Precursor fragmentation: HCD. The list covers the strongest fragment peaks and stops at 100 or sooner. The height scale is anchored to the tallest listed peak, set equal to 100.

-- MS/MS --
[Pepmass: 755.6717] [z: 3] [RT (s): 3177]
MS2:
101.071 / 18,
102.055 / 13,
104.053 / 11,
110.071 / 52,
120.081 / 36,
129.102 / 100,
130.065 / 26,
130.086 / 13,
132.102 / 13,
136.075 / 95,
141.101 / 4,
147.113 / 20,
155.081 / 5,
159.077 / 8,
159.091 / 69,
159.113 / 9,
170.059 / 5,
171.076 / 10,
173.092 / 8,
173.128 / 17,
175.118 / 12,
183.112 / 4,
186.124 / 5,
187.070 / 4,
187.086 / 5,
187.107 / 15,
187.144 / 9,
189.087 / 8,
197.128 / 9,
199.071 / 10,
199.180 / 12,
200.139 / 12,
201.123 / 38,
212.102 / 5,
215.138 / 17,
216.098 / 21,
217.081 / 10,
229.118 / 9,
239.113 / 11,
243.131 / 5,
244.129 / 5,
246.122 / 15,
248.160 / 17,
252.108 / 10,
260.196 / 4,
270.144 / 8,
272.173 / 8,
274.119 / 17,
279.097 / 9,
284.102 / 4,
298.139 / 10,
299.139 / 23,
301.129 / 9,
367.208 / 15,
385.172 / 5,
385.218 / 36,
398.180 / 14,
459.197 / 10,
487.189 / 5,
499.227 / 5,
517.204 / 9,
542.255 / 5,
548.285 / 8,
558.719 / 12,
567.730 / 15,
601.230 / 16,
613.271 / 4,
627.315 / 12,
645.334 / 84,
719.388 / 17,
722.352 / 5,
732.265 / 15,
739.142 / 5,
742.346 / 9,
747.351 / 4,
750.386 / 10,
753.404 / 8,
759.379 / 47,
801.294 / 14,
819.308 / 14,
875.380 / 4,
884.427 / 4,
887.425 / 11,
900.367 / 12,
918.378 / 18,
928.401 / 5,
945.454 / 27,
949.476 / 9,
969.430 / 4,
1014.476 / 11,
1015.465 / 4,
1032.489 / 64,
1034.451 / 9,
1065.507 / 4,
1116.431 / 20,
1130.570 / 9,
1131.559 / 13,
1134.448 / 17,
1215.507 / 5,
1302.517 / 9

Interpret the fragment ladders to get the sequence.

From precursor m/z 755.6717 and charge 3+, the neutral mass comes to 2263.993 Da.

y series from the C-terminal end, starting value H2O + H+ (19.018):
y1 147.113: +128.095 = K
y2 248.160: +101.047 = T
y3 385.218: +137.058 = H
y4 548.285: +163.067 = Y
y5 645.334: +97.049 = P
y6 759.379: +114.045 = N
y7 945.454: +186.075 = W
y8 1032.489: +87.035 = S
y9 1131.559: +99.070 = V
Delta (MH+ - last y): 1133.44 = a gap, left open

b series from the N-terminal end, starting value H+ (1.007):
b2 279.097: +278.090 = a mass that would fit D + Y, or F + M, or M + M(+15.99)
b4 487.189: +208.092 = a mass that would fit A + H
b5 601.230: +114.041 = N
b6 732.265: +131.035 = M
b7 819.308: +87.043 = S
b8 918.378: +99.070 = V
b10 1134.448: +216.070 = a mass that would fit D + T, or E + S

Together the steps give {278.090}{208.092}NMSV{216.070}VSWNPYHTK, with each open stretch written as its mass.

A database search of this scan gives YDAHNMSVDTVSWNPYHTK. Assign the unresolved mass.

YD accounts for the 278.090 gap (calc. 278.090).
AH accounts for the 208.092 gap (calc. 208.096).
DT accounts for the 216.070 gap (calc. 216.075).
Whole peptide: calculated 2263.996 Da, measured 2263.993.

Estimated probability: 99%
Ions assigned:
mz,ion
147.11,y(1)
248.16,y(2)
385.22,y(3)
548.29,y(4)
645.33,y(5)
759.38,y(6)
945.45,y(7)
1032.49,y(8)
1131.56,y(9)
279.10,b(2)
487.19,b(4)
601.23,b(5)
732.27,b(6)
819.31,b(7)
918.38,b(8)
517.20,b(9)(2+)
1134.45,b(10)
567.73,b(10)(2+)
129.10,y(1)-H2O
130.09,y(1)-NH3
367.21,y(3)-H2O
627.32,y(5)-H2O
742.35,y(6)-NH3
1014.48,y(8)-H2O
1015.47,y(8)-NH3
801.29,b(7)-H2O
900.37,b(8)-H2O
1116.43,b(10)-H2O
558.72,b(10)-H2O(2+)
1215.51,b(11)-H2O
459.20,a(4)
159.08,int. DA-CO
159.11,int. SV-CO
173.13,int. TV-CO
183.11,int. TV-H2O
187.07,int. DA
187.11,int. SV
189.09,int. DT-CO
199.07,int. DT-H2O
201.12,int. TV
212.10,int. NP
217.08,int. DT
239.11,int. HT
246.12,int. SW-CO
252.11,int. HN
274.12,int. SW
301.13,int. WN
398.18,int. WNP
499.23,int. PYHT
104.05,imm(M)
110.07,imm(H)
136.08,imm(Y)
159.09,imm(W)